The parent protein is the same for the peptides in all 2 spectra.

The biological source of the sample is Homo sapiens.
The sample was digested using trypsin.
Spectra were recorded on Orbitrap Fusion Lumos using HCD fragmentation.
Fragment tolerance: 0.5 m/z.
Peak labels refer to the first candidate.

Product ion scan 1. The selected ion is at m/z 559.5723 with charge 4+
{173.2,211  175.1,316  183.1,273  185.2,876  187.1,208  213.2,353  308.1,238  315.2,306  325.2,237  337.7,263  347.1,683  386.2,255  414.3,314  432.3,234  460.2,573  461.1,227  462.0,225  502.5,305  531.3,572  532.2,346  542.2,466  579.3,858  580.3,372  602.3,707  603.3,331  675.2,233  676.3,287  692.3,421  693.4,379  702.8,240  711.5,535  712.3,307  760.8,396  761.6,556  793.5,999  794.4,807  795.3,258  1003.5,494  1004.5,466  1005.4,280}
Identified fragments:
  173.2 a2
  175.1 y1
  183.1 b2-18
  315.2 b3
  347.1 y3
  460.2 y4
  461.1 y4 isotope
  531.3 y5
  602.3 y6 or b10^2
  676.3 b11^2
  702.8 b12-17^2 or b12-18^2
  711.5 b12^2
  712.3 y19^3
  760.8 b13^2
Peptide: TVNTKRVIQYFAVIAAIGDR
Chance of being right: 99%

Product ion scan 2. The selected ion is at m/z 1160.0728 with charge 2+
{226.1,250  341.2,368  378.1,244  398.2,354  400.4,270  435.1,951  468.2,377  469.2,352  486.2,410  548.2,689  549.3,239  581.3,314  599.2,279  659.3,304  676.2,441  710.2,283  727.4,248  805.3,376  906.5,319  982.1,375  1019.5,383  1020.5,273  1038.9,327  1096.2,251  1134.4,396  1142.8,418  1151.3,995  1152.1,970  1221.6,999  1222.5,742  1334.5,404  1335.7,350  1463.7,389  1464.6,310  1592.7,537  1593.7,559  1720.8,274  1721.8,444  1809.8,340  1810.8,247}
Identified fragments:
  226.1 b2-18
  378.1 y4
  435.1 y5
  468.2 b4-18
  486.2 b4
  548.2 y6
  549.3 y6 isotope
  581.3 b5-18
  599.2 b5
  676.2 y7
  710.2 b6-17
  727.4 b6
  805.3 y8
  906.5 y9
  1019.5 y10
  1020.5 y10 isotope
  1038.9 y19^2
  1134.4 y11
  1151.3 parent-18^2
  1221.6 y12
  1222.5 y12 isotope
  1334.5 y13
  1335.7 y13 isotope
  1463.7 y14
  1464.6 y14 isotope
  1592.7 y15
  1593.7 y15 isotope
  1720.8 y16
Peptide: ENKNLQEEISDLTEQLGSSGK
Chance of being right: 99%

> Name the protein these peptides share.
Myosin-7 (MYH7, P12883).